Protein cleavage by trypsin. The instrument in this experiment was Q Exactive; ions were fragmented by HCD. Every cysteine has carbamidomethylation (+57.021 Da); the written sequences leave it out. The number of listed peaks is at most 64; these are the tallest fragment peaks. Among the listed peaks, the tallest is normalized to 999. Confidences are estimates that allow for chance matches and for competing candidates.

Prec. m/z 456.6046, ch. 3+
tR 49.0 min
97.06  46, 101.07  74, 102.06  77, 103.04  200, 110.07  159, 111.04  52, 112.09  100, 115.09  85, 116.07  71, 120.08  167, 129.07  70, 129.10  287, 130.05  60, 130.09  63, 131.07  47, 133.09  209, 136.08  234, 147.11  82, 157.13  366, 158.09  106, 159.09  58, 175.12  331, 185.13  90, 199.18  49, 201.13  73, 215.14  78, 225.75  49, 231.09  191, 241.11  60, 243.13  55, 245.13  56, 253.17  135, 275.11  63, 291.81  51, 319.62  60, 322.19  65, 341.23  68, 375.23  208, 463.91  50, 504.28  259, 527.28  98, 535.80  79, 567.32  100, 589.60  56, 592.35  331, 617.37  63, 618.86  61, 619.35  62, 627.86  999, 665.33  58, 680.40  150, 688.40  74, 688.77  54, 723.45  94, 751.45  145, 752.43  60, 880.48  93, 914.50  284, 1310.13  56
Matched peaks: imm(E) 102.06, imm(R-NH3) 112.09, a2 157.13, y1-NH3 158.09, y1 175.12, b2 185.13, int LS 201.13, int IE-CO 215.14, int IE 243.13, y2-NH3 245.13, int AIR 341.23, y3 375.23, y4 504.28, y9-NH3²⁺ 527.28, y9²⁺ 535.80, y10²⁺ 592.35, y5 617.37, y11-H2O²⁺ 618.86, y11-NH3²⁺ 619.35, y11²⁺ 627.86, b6 680.40, y6 688.40, a7 723.45, b7 751.45, y8 914.50
Ranked matches:
1. IAIRPEAIELSR (0.99)
Calculated mass: 1366.7932 Da | Precursor error: -0.9 ppm | Explained intensity: 57% | Cleavages seen: 9 of 11 | Measured neutral mass: 1366.792 Da | Residues the ladder does not order: P5-E6, L10-S11